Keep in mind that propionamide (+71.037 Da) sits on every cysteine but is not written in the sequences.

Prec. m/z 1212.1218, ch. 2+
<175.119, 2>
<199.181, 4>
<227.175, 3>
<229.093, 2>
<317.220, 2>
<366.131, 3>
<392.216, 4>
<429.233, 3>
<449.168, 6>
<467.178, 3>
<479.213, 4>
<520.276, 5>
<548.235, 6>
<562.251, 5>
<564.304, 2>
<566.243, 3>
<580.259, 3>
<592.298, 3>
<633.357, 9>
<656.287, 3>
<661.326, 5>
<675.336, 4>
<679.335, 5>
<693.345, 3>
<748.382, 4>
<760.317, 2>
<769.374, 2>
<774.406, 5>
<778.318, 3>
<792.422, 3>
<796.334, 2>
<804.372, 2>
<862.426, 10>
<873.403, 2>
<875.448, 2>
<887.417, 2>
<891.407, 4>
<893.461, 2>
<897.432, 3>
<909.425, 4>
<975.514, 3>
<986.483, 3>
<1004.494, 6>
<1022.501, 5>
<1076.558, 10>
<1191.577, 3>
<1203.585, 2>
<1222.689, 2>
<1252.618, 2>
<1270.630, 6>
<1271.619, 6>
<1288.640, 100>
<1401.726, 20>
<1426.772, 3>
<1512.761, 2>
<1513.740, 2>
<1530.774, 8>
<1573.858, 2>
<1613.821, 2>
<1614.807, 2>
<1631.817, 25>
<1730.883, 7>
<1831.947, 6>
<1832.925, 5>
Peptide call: LISDYTVTEIPDTINDLQGSTK
Conf.: 0.99
Modifications: none; Formula: C105H171N25O40; Calculated mass: 2422.2115 Da; Precursor mass error: +7.2 ppm; Bond coverage: 16 of 21; Protein: Germinal-center associated nuclear protein (MCM3AP, O60318); Taxon: Homo sapiens; Observed mass: 2422.229 Da; Order taken from the database: S3-D4, G19-K22
Ions assigned: 392.216 (y4), 520.276 (y5), 633.357 (y6), 748.382 (y7), 862.426 (y8), 975.514 (y9), 1076.558 (y10), 1191.577 (y11), 1288.640 (y12), 1401.726 (y13), 1530.774 (y14), 1631.817 (y15), 1730.883 (y16), 1831.947 (y17), 227.175 (b2), 429.233 (b4), 592.298 (b5), 693.345 (b6), 792.422 (b7), 893.461 (b8), 1022.501 (b9), 1270.630 (y12-H2O), 1271.619 (y12-NH3), 1512.761 (y14-H2O), 1513.740 (y14-NH3), 1613.821 (y15-H2O), 1614.807 (y15-NH3), 675.336 (b6-H2O), 774.406 (b7-H2O), 875.448 (b8-H2O), 1004.494 (b9-H2O), 199.181 (a2), 564.304 (a5), 1203.585 (precursor-NH3++), 366.131 (SDY internal), 467.178 (SDYT internal), 479.213 (ISDY internal), 656.287 (PDTIND internal)

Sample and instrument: The sample was prepared from Homo sapiens. The study examines how H3.3K27M oncohistones drive CREB5/ID1 expression to sustain stem-like states in diffuse intrinsic pontine glioma (DIPG) cells, and how CREB5 works with the chromatin remodeler BRG1. This dataset is an anti-Flag immunoprecipitation mass spectrometry experiment in DIPG cells, comparing a Flag-tagged bait with an empty vector control. The proteins had been digested by trypsin. Tandem mass spectra were obtained on Q Exactive HF by means of HCD fragmentation.